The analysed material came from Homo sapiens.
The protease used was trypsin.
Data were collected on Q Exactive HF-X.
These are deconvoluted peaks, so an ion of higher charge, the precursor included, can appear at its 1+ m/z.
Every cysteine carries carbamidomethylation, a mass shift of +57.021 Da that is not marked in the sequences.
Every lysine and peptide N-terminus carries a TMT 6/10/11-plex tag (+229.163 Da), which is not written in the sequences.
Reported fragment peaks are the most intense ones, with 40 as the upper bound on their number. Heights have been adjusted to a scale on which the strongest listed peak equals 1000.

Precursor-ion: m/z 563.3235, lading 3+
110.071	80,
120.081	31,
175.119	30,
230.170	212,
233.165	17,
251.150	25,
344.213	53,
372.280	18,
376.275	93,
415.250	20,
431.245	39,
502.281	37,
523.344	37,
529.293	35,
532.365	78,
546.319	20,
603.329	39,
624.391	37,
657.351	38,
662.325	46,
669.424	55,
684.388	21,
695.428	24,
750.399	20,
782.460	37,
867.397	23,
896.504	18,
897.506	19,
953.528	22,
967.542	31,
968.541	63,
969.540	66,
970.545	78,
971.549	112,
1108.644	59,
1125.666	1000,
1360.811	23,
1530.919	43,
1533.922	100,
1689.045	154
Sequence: AVM(ox)SNLSAHGVK
Confidence: 0.90
Theoretical neutral mass: 1686.9493 Da
Intensity explained: 20%
Cleavages seen: 3 of 11
Source protein: Stalled ribosome sensor GCN1 (GCN1, Q92616)
Taxon: Homo sapiens
Order taken from the database: A1-A8, G10-V11
Marked peaks:
- tag ion, 230.170
- y1+, 376.275
- immonium H, 110.071
- y3+, 532.365
- y4+, 669.424
- b3-H2O+, 529.293
- b5-CH4SO+, 684.388
- a2+, 372.280